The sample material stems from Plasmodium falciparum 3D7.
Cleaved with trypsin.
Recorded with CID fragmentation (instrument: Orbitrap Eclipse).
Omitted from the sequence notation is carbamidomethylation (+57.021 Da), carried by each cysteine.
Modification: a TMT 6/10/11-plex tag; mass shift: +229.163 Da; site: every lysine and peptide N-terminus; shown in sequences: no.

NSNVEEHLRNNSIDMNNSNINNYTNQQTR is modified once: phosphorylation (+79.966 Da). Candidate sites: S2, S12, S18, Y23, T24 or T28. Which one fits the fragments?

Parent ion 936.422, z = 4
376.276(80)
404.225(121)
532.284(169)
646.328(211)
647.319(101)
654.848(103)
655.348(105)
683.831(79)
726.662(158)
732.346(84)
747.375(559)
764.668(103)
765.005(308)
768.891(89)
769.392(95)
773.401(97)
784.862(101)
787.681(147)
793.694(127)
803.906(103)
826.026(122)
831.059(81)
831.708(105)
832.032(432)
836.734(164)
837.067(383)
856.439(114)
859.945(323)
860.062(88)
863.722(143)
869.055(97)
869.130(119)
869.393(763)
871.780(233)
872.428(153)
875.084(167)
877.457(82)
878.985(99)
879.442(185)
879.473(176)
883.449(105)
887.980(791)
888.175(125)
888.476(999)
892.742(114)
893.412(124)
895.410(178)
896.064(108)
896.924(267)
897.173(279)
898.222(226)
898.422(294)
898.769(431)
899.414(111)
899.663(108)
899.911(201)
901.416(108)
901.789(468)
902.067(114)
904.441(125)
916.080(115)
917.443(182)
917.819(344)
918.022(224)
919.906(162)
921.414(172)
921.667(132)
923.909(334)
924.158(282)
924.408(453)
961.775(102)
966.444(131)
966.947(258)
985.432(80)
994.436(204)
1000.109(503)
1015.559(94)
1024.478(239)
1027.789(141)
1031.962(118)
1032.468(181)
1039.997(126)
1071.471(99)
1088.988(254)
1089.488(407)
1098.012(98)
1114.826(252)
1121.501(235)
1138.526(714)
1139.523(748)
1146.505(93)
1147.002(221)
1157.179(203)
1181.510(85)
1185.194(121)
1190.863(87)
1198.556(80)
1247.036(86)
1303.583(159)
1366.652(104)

Ion evidence (b14 2+ at 966.444, b15 2+ at 1031.962 and b16 2+ at 1088.988) fits S12, not S18. b9 2+ at 654.848, b5 at 773.401 and y22 3+ at 902.067 can be matched with the modification on S12, but not with it on S2. Judged by y8 at 1024.478, b16 2+ at 1088.988 and y9 at 1138.526, the fit is to S12 and not to Y23. The modification is located at S12, i.e. NSNVEEHLRNNS[Phospho]IDMNNSNINNYTNQQTR.

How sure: probable
Identified fragments:
  404.225 y3
  532.284 y4
  646.328 y5
  654.848 b9 2+
  655.348 b9 2+ isotope
  747.375 y6
  768.891 b11 2+
  769.392 b11 2+ isotope
  773.401 b5
  859.945 b13-H3PO4 2+
  869.055 b20 3+
  893.412 y7-NH3
  902.067 y22 3+
  966.444 b14 2+
  966.947 b14 2+ isotope
  1024.478 y8
  1031.962 b15 2+
  1032.468 b15 2+ isotope
  1039.997 b16-H3PO4 2+
  1088.988 b16 2+
  1089.488 b16 2+ isotope
  1121.501 y9-NH3
  1138.526 y9
  1139.523 y9 isotope